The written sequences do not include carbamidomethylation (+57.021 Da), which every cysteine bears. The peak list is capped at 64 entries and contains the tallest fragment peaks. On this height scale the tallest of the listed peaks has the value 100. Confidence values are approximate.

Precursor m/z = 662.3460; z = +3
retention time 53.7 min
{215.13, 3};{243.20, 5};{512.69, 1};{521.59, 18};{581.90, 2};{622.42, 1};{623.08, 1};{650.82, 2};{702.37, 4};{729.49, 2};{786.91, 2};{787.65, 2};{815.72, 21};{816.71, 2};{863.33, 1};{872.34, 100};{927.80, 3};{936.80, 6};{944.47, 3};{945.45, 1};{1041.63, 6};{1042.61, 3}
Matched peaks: y16²⁺ (815.72), y17²⁺ +L (872.34), y17³⁺ (581.90), y18²⁺ +E (936.80), a2 (215.13), y10²⁺ or b10²⁺ (521.59)
Suggested sequence: IELGDDVSDPKQGISVANK (70%); alternatively LELGDDVSDPKQGISVANK (30%)
The I/L forms fit the peaks equally well.
Precursor neutral mass: 1984.016 Da

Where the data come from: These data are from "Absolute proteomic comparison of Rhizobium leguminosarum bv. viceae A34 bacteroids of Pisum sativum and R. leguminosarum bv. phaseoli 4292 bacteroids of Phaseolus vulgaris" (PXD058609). Sample details: material: root nodule bacteroids. Proteins were digested with trypsin. Tandem mass spectra were obtained on LTQ Orbitrap by means of CID fragmentation. Fragments were measured at unit resolution, so match them within 0.5 m/z.